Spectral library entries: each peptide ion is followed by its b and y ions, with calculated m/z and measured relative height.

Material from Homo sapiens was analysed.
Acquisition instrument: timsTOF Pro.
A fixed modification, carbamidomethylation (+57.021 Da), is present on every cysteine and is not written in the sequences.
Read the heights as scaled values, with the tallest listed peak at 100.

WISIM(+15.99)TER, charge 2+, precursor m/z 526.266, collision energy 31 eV
387.203	14	b3
405.209	29	y3
552.245	25	y4
665.329	14	y5
752.361	100	y6
865.445	10	y7

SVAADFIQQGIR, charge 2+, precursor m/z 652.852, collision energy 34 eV
345.224	60	y3
473.283	25	y4
591.277	35	b6
601.342	79	y5
704.361	50	b7
714.426	100	y6
861.494	62	y7
976.521	70	y8
1047.558	50	y9
1118.595	98	y10

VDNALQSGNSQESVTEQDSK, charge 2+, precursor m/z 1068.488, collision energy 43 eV
234.145	8	y2
329.146	15	b3
349.172	24	y3
400.183	36	b4
477.230	25	y4
513.267	38	b5
606.273	27	y5
641.325	30	b6
707.321	100	y6
728.357	20	b7
785.379	6	b8
806.389	19	y7
893.421	30	y8
899.422	17	b9
986.454	15	b10
1022.464	36	y9
1114.512	10	b11
1150.522	10	y10
1237.554	8	y11
1243.555	11	b12
1330.587	7	b13
1351.597	10	y12
1408.619	10	y13
1429.655	5	b14
1495.651	23	y14
1530.703	2	b15
1623.709	10	y15
1659.746	1	b16

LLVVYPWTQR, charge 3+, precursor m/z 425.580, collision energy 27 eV
404.225	52	y3
590.305	100	y4
687.357	49	y5
850.421	26	y6
949.489	25	y7

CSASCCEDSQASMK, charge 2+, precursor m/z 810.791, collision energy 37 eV
319.107	100	b3
365.185	50	y3
406.139	58	b4
564.281	24	y5
651.313	38	y6
766.340	35	y7
855.243	35	b7
895.383	41	y8
1055.413	54	y9
1057.302	60	b9
1215.444	33	y10
1302.476	38	y11
1373.513	18	y12

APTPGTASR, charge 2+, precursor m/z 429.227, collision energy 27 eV
434.236	58	y4
491.257	29	y5
588.310	100	y6
689.358	23	y7
786.410	17	y8

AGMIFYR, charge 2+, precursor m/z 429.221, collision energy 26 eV
260.106	37	b3
338.182	46	y2
485.251	100	y3
598.335	64	y4
729.375	19	y5
786.397	82	y6

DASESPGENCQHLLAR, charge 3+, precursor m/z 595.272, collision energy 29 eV
359.240	30	y3
449.240	36	y7²⁺
472.324	44	y4
587.231	23	b6
599.293	47	y10²⁺
609.383	9	y5
647.820	100	y11²⁺
691.336	80	y12²⁺
737.442	18	y6
755.857	36	y13²⁺
799.373	34	y14²⁺
897.472	31	y7
1011.515	35	y8
1140.558	26	y9

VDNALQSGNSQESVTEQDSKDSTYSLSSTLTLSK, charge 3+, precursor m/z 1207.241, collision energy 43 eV
215.103	100	b2
400.183	34	b4
513.267	39	b5
641.325	14	b6
662.408	10	y6
728.357	41	b7
749.440	24	y7
836.472	17	y8
949.556	28	y9
1036.589	28	y10
1096.034	43	y20²⁺
1114.512	47	b11
1189.084	85	y22²⁺
1211.036	17	b23²⁺
1243.555	11	b12
1292.568	21	b24²⁺
1317.635	4	y24²⁺
1446.683	34	y27²⁺
1490.199	36	y28²⁺
1502.758	36	y14
1554.229	39	y29²⁺